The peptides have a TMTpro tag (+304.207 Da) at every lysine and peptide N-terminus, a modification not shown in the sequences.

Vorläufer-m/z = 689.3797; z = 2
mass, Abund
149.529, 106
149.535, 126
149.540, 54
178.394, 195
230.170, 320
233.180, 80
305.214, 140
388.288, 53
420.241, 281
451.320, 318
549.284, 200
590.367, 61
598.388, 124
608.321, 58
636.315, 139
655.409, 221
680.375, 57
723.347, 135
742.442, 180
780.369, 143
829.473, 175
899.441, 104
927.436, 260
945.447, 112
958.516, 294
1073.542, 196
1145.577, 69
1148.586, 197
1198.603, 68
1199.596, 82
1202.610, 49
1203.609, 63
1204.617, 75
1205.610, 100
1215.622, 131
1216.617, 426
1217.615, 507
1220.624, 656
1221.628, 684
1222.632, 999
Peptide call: DESSGFK, near certain
Mods: only the fixed ones
Elemental formula: C48[13C]14H98N10[15N]4O20
Bond coverage: 6 of 6
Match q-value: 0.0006
From protein: Uncharacterized protein YDR239C (YDR239C, Q03780)
Residues: 320-326
Precursor neutral mass: 1376.745 Da
Peak assignments:
451.32	y1
598.39	y2
655.41	y3
742.44	y4
829.47	y5
958.52	y6
420.24	b1
549.28	b2
636.32	b3
723.35	b4
780.37	b5
927.44	b6
608.32	a3
899.44	a6
680.38	precursor-H2O++
305.21	whole tag

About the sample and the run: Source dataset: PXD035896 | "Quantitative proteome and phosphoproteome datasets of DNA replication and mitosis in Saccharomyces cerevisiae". The sample material stems from Saccharomyces cerevisiae. Recorded for this sample: strain: W303; material: cells; genotype: wild type; medium: YEPD (yeast extract, peptone, glucose); method: TMT isobaric labelling. Proteolytic enzyme: trypsin. The experiment used HCD for fragmentation.